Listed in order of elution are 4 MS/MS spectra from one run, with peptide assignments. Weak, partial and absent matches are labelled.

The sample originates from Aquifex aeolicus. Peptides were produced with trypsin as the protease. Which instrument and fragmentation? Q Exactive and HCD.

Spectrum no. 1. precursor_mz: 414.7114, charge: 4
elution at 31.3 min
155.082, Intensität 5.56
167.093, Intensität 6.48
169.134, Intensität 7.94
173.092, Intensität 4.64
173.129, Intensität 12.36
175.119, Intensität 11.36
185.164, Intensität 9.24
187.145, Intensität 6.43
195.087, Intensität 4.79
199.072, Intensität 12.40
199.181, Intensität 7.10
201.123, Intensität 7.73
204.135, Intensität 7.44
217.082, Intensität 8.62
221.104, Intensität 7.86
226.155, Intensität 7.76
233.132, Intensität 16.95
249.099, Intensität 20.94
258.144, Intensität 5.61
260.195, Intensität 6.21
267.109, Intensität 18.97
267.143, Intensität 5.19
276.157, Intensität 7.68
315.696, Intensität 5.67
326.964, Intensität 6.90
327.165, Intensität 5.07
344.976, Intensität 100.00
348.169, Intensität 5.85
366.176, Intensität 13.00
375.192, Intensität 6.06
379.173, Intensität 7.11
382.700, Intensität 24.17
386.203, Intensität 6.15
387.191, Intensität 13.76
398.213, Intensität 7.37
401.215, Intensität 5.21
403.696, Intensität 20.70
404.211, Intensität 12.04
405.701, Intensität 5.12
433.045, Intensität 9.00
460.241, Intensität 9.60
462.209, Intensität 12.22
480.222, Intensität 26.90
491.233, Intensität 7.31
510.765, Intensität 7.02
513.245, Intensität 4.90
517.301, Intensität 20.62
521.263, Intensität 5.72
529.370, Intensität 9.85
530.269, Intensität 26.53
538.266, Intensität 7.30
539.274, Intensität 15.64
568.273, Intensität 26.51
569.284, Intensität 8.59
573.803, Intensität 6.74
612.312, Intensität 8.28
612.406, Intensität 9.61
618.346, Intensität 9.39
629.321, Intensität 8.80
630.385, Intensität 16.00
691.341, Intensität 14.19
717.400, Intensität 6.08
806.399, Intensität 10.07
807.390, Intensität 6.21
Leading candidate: EHVNVGTIGHVDH[+57.0215]GK (leaning, 65%); or EHVNVGTIGHVD[+57.0215]HGK (doubtful, 5%)
Positional isomers that this scan does not fully resolve.
What each peak is under the best match:
155.082, Intensität 5.56 n/a
167.093, Intensität 6.48 n/a
169.134, Intensität 7.94 n/a
173.092, Intensität 4.64 n/a
173.129, Intensität 12.36 n/a
175.119, Intensität 11.36 n/a
185.164, Intensität 9.24 n/a
187.145, Intensität 6.43 n/a
195.087, Intensität 4.79 n/a
199.072, Intensität 12.40 n/a
199.181, Intensität 7.10 n/a
201.123, Intensität 7.73 n/a
204.135, Intensität 7.44 y2
217.082, Intensität 8.62 n/a
221.104, Intensität 7.86 n/a
226.155, Intensität 7.76 n/a
233.132, Intensität 16.95 n/a
249.099, Intensität 20.94 b2-H2O
258.144, Intensität 5.61 internal VGT
260.195, Intensität 6.21 n/a
267.109, Intensität 18.97 b2
267.143, Intensität 5.19 n/a
276.157, Intensität 7.68 n/a
315.696, Intensität 5.67 n/a
326.964, Intensität 6.90 n/a
327.165, Intensität 5.07 n/a
344.976, Intensität 100.00 n/a
348.169, Intensität 5.85 b3-H2O
366.176, Intensität 13.00 b3
375.192, Intensität 6.06 y6++
379.173, Intensität 7.11 n/a
382.700, Intensität 24.17 n/a
386.203, Intensität 6.15 n/a
387.191, Intensität 13.76 n/a
398.213, Intensität 7.37 y3
401.215, Intensität 5.21 n/a
403.696, Intensität 20.70 y7++
404.211, Intensität 12.04 n/a
405.701, Intensität 5.12 n/a
433.045, Intensität 9.00 n/a
460.241, Intensität 9.60 y8++
462.209, Intensität 12.22 b4-H2O
480.222, Intensität 26.90 b4
491.233, Intensität 7.31 n/a
510.765, Intensität 7.02 y9++
513.245, Intensität 4.90 y4
517.301, Intensität 20.62 n/a
521.263, Intensität 5.72 n/a
529.370, Intensität 9.85 n/a
530.269, Intensität 26.53 y10-H2O++
538.266, Intensität 7.30 n/a
539.274, Intensität 15.64 y10++
568.273, Intensität 26.51 n/a
569.284, Intensität 8.59 n/a
573.803, Intensität 6.74 n/a
612.312, Intensität 8.28 y5
612.406, Intensität 9.61 n/a
618.346, Intensität 9.39 n/a
629.321, Intensität 8.80 n/a
630.385, Intensität 16.00 n/a
691.341, Intensität 14.19 n/a
717.400, Intensität 6.08 n/a
806.399, Intensität 10.07 y7
807.390, Intensität 6.21 n/a

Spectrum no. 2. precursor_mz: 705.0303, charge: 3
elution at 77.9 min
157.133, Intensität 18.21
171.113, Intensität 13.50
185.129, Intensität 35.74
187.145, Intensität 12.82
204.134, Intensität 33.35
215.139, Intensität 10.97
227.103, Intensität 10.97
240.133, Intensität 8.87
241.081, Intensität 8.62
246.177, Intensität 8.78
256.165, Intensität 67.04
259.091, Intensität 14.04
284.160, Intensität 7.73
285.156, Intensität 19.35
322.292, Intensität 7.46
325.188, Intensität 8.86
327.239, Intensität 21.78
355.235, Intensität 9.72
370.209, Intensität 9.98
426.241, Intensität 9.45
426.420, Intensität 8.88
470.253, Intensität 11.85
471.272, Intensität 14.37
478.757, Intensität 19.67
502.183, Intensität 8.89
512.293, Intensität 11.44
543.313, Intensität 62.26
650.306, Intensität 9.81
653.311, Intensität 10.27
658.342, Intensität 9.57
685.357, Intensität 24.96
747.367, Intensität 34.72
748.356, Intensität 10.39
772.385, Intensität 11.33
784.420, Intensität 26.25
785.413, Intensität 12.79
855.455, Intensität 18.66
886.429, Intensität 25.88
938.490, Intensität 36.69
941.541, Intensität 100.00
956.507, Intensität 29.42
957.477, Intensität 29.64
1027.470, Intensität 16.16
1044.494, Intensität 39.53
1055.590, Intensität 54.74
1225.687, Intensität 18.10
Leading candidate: KEIE[+57.0215]QVATISANNDPEIGK (doubtful, 30%); or [+57.0215]-KEIEQVATISANNDPEIGK (doubtful, 20%); or KE[+57.0215]IEQVATISANNDPEIGK (doubtful, 10%); or K[+57.0215]EIEQVATISANNDPEIGK (doubtful, 5%)
Positional isomers that this scan does not fully resolve.
What each peak is under the best match:
157.133, Intensität 18.21 n/a
171.113, Intensität 13.50 n/a
185.129, Intensität 35.74 n/a
187.145, Intensität 12.82 n/a
204.134, Intensität 33.35 y2
215.139, Intensität 10.97 n/a
227.103, Intensität 10.97 n/a
240.133, Intensität 8.87 b2-H2O
241.081, Intensität 8.62 n/a
246.177, Intensität 8.78 n/a
256.165, Intensität 67.04 n/a
259.091, Intensität 14.04 n/a
284.160, Intensität 7.73 n/a
285.156, Intensität 19.35 n/a
322.292, Intensität 7.46 n/a
325.188, Intensität 8.86 n/a
327.239, Intensität 21.78 n/a
355.235, Intensität 9.72 n/a
370.209, Intensität 9.98 n/a
426.241, Intensität 9.45 n/a
426.420, Intensität 8.88 n/a
470.253, Intensität 11.85 n/a
471.272, Intensität 14.37 n/a
478.757, Intensität 19.67 b8++
502.183, Intensität 8.89 n/a
512.293, Intensität 11.44 n/a
543.313, Intensität 62.26 y5
650.306, Intensität 9.81 n/a
653.311, Intensität 10.27 n/a
658.342, Intensität 9.57 y6
685.357, Intensität 24.96 b5
747.367, Intensität 34.72 n/a
748.356, Intensität 10.39 n/a
772.385, Intensität 11.33 y7
784.420, Intensität 26.25 b6
785.413, Intensität 12.79 n/a
855.455, Intensität 18.66 b7
886.429, Intensität 25.88 y8
938.490, Intensität 36.69 b8-H2O
941.541, Intensität 100.00 n/a
956.507, Intensität 29.42 b8
957.477, Intensität 29.64 y9
1027.470, Intensität 16.16 y10-NH3
1044.494, Intensität 39.53 y10
1055.590, Intensität 54.74 n/a
1225.687, Intensität 18.10 n/a

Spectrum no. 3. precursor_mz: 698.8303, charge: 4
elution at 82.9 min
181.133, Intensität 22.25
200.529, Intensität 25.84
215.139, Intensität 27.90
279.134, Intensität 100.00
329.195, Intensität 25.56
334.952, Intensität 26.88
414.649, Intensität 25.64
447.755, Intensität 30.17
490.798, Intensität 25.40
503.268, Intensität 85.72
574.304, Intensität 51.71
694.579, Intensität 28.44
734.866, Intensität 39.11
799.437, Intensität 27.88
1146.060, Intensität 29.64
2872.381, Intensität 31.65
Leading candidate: YNPKEHNIISNASC[+57.0215]TTNC[+57.0215]LAPC[+57.0215]VK isolated at M+1 (tentative, 60%)
What each peak is:
181.133, Intensität 22.25 n/a
200.529, Intensität 25.84 n/a
215.139, Intensität 27.90 n/a
279.134, Intensität 100.00 n/a
329.195, Intensität 25.56 n/a
334.952, Intensität 26.88 n/a
414.649, Intensität 25.64 n/a
447.755, Intensität 30.17 n/a
490.798, Intensität 25.40 n/a
503.268, Intensität 85.72 b4
574.304, Intensität 51.71 y5
694.579, Intensität 28.44 n/a
734.866, Intensität 39.11 b13++
799.437, Intensität 27.88 n/a
1146.060, Intensität 29.64 n/a
2872.381, Intensität 31.65 n/a

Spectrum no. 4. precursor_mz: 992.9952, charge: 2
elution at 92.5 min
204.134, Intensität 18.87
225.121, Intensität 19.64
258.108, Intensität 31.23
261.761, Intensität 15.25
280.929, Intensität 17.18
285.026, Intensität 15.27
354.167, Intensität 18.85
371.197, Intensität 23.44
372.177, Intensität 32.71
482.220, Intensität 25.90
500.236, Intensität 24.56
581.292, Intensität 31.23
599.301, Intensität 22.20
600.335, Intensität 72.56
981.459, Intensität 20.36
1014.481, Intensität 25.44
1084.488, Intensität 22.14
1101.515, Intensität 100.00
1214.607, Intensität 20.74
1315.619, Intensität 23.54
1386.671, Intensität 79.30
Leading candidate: EIEQVATISANNDPE[+57.0215]IGK (doubtful, 35%)
What each peak is:
204.134, Intensität 18.87 y2
225.121, Intensität 19.64 b2-H2O
258.108, Intensität 31.23 internal EQ
261.761, Intensität 15.25 n/a
280.929, Intensität 17.18 n/a
285.026, Intensität 15.27 n/a
354.167, Intensität 18.85 b3-H2O
371.197, Intensität 23.44 n/a
372.177, Intensität 32.71 b3
482.220, Intensität 25.90 b4-H2O
500.236, Intensität 24.56 b4
581.292, Intensität 31.23 b5-H2O
599.301, Intensität 22.20 b5
600.335, Intensität 72.56 y5
981.459, Intensität 20.36 n/a
1014.481, Intensität 25.44 y9
1084.488, Intensität 22.14 y10-NH3
1101.515, Intensität 100.00 y10
1214.607, Intensität 20.74 y11
1315.619, Intensität 23.54 n/a
1386.671, Intensität 79.30 y13